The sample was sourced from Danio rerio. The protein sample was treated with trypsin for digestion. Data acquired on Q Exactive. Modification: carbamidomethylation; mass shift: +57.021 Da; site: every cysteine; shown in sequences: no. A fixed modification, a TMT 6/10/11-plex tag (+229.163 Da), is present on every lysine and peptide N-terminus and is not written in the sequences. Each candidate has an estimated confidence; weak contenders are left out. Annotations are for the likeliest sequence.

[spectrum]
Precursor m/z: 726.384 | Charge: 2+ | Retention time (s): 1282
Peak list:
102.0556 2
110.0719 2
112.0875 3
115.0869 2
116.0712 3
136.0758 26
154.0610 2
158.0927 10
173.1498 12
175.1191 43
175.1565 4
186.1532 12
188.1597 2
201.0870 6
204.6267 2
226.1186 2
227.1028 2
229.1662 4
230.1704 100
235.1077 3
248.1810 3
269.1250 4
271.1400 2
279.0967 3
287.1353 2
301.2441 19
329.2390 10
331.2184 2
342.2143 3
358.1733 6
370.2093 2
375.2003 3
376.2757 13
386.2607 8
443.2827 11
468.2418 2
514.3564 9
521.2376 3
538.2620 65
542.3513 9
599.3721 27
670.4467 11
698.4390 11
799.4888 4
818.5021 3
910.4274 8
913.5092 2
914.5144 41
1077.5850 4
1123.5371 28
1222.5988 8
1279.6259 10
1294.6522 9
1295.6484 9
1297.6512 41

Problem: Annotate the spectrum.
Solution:
102.0556  imm(E)
112.0875  imm(R-NH3)
136.0758  imm(Y)
158.0927  y1-NH3
175.1191  y1
201.0870  internal-AE
230.1704  tag ion
235.1077  internal-YA
271.1400  internal-GGVG
279.0967  internal-DY
287.1353  y2-NH3
301.2441  a1
329.2390  b1
358.1733  y3-NH3
375.2003  y3
386.2607  b2
443.2827  b3
514.3564  a4
521.2376  y4-NH3
538.2620  y4
542.3513  b4
599.3721  b5
670.4467  a6
698.4390  b6
799.4888  b7
910.4274  y8
914.5144  b8
1077.5850  b9
1123.5371  y11

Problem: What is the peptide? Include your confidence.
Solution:
1. VGGVGVTDYAER 99%

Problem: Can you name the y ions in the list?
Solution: y1, y3, y4, y8 and y11.

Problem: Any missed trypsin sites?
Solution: None were missed.